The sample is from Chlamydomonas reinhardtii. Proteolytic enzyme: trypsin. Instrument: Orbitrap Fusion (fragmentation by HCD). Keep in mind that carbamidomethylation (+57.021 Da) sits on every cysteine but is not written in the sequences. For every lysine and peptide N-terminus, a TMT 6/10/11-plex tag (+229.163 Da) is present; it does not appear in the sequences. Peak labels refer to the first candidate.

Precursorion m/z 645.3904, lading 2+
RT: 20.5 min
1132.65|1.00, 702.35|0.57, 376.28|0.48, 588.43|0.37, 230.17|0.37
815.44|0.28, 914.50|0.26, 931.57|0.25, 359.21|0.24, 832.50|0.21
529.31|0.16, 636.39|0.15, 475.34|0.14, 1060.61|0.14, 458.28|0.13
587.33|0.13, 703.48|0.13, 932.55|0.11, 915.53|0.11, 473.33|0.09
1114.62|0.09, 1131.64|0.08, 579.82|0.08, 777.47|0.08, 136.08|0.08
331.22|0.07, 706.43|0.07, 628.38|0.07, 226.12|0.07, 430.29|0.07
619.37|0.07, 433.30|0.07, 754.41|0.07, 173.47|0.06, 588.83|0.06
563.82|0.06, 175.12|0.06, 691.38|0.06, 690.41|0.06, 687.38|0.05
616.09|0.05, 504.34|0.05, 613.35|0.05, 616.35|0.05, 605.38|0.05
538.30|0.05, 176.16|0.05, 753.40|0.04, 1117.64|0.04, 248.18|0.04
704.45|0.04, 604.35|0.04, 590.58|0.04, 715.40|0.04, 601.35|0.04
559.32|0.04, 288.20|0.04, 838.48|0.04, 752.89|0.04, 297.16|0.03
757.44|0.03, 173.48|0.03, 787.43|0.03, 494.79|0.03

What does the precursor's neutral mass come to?
The calculation (m/z − 1.00728) × 2 returns 1288.766 Da.

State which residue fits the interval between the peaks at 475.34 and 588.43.
That is a gap of 113.09, so it matches leucine or isoleucine (L/I) (residue mass 113.08).

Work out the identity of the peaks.
| m/z | ion |
|---|---|
| 376.28 | y1 +K |
| 475.34 | y2 +V |
| 588.43 | y3 +L |
| 832.50 | y5 +ED |
| 931.57 | y6 +V |
| 359.21 | b1 +E |
| 458.28 | b2 +V |
| 587.33 | b3 +E |
| 702.35 | b4 +D |
| 815.44 | b5 +L |
| 914.50 | b6 +V |
| 331.22 | a1 |
| 430.29 | a2 |
| 559.32 | a3 |
| 636.39 | prec-H2O++ |
| 230.17 | cleaved tag |

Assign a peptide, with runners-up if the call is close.
EVEDLVK (prob. 99%)

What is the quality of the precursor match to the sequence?
Expected m/z 645.3895; deviation +1.4 ppm.

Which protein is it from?
Uncharacterized protein (CHLRE_11g467640v5, A8JA22), residues 99 to 105.

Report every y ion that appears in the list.
y1, y2, y3, y5 and y6.